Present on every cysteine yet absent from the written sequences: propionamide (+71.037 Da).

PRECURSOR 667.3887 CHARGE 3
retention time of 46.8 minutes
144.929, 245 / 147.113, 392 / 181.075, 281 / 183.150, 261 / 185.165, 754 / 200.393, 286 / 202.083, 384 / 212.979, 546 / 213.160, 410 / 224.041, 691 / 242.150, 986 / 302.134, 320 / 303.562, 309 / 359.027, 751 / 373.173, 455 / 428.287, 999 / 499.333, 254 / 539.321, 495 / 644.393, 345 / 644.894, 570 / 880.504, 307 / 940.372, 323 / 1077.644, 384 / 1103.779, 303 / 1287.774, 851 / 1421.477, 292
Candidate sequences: {"LQSDVAVPIPKDHQVLIK": "low, 60%"}
Measured neutral mass: 1999.144 Da
Explained peaks: 147.113 y1 +K | 1077.644 y9 | 539.321 y9^2 | 1287.774 y11 +PI | 644.393 y11^2 | 242.150 b2 +LQ | 302.134 int SDV | 373.173 int SDVA

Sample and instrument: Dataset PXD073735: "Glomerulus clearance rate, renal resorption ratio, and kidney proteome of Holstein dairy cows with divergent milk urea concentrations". The sample is from Bos taurus. Recorded for this sample: strain: German Holstein; material: kidney cortex and medulla; medium: total mixed ration, 15% crude protein. Protein digestion was performed with trypsin. Mass spectrometer: Q Exactive HF.